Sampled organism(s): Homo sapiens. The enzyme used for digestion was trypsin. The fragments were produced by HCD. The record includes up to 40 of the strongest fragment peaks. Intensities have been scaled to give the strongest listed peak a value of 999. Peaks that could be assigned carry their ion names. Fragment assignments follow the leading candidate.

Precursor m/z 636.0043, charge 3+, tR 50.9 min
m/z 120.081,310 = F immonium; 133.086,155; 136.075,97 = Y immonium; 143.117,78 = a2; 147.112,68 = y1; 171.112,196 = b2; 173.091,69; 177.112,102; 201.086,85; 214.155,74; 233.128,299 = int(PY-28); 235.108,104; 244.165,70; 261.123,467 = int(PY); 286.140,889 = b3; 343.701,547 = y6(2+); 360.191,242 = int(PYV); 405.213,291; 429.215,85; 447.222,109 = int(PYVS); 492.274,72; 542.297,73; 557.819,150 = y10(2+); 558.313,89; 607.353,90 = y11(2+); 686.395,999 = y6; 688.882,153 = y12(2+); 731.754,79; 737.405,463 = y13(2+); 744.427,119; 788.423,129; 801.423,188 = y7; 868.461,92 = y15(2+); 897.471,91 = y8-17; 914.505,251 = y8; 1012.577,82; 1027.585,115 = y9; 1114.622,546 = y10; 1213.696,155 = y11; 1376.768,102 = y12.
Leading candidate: LGDFPYVSILDPRTGQK
Match probability: 0.99
Mods: none
Formula: C87H136N22O26
Precursor error: -4.5 ppm
Explained intensity: 80%
Backbone bonds with an ion: 11 of 16
Organism: Homo sapiens
Measured neutral mass: 1904.991 Da